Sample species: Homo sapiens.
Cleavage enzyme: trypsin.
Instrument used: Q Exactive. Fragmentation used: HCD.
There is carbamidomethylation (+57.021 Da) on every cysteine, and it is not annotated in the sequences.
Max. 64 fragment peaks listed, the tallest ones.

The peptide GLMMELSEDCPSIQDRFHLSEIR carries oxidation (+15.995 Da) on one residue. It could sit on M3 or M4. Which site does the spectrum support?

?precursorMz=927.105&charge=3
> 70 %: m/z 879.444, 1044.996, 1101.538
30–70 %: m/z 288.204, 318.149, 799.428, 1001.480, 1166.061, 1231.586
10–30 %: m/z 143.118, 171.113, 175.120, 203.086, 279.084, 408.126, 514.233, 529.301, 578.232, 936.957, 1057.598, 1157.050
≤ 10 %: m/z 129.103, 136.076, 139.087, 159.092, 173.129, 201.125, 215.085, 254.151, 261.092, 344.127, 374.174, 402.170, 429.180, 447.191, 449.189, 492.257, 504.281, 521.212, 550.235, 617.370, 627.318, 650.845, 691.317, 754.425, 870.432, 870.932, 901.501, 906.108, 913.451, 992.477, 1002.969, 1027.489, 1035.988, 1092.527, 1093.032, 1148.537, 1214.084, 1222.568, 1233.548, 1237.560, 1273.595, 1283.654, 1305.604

M3 is the site: GLM(ox)MELSEDCPSIQDRFHLSEIR. M3, not M4, is consistent with b(3) at 318.149 and y(20)^2 at 1231.586.

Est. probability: 0.99
Interpreted peaks:
- a(2), 143.118
- b(2), 171.113
- internal LS-CO, 173.129
- y(1), 175.120
- internal LS, 201.125
- b(3)-CH4SO, 254.151
- internal ME, 261.092
- internal M(ox)M, 279.084
- y(2), 288.204
- b(3), 318.149
- internal MEL, 374.174
- internal M(ox)ME, 408.126
- b(4), 449.189
- y(4), 504.281
- b(5)-CH4SO, 514.233
- internal LM(ox)ME, 521.212
- y(8)^2, 529.301
- a(5), 550.235
- b(5), 578.232
- y(5), 617.370
- b(6)-CH4SO, 627.318
- y(10)^2, 650.845
- b(6), 691.317
- y(6), 754.425
- y(13)^2, 799.428
- y(14)-H2O^2, 870.432
- y(14)-NH3^2, 870.932
- y(14)^2, 879.444
- y(7), 901.501
- y(15)^2, 936.957
- y(16)-H2O^2, 992.477
- y(16)^2, 1001.480
- y(17)-H2O^2, 1035.988
- y(17)^2, 1044.996
- y(8), 1057.598
- y(18)-H2O^2, 1092.527
- y(18)-NH3^2, 1093.032
- y(18)^2, 1101.538
- y(19)-H2O^2, 1157.050
- y(19)^2, 1166.061
- y(20)-H2O^2, 1222.568
- y(20)^2, 1231.586
- y(10)-NH3, 1283.654